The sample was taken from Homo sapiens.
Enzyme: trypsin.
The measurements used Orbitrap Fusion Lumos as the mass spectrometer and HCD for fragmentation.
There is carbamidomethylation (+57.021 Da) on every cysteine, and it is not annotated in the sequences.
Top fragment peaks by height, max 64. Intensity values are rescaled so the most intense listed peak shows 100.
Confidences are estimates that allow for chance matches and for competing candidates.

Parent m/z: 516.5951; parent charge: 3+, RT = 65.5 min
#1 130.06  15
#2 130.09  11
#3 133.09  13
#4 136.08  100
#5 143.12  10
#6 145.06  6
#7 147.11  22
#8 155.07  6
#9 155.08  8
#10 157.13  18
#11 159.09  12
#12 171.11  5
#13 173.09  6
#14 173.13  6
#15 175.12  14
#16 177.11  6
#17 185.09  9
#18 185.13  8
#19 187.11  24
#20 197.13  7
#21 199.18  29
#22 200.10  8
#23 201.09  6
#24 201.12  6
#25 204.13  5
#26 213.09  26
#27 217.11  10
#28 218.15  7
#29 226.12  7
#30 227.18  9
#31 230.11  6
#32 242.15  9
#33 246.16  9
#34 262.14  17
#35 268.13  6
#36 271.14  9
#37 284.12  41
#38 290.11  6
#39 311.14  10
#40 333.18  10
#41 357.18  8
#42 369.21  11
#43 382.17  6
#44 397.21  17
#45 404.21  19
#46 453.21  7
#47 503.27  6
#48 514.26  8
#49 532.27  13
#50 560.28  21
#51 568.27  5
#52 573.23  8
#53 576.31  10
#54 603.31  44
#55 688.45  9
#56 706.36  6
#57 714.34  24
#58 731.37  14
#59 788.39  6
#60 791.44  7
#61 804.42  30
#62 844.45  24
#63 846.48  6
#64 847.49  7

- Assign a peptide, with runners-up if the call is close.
  GSYPDAILQAQAADK - 99%

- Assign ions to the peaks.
  * 130.09 = y1-NH3
* 136.08 = immonium Y
* 145.06 = b2
* 147.11 = y1
* 262.14 = y2
* 271.14 = AQA internal
* 284.12 = PDA internal
* 290.11 = b3-H2O
* 333.18 = y3
* 357.18 = y7-H2O++
* 397.21 = PDAI internal
* 404.21 = y4
* 514.26 = y5-H2O
* 532.27 = y5
* 573.23 = b6-H2O
* 603.31 = y6
* 714.34 = y7-NH3
* 731.37 = y7
* 844.45 = y8

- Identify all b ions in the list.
  b2.

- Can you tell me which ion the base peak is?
  Ion immonium Y is the peak at m/z 136.08: the immonium ion of tyrosine.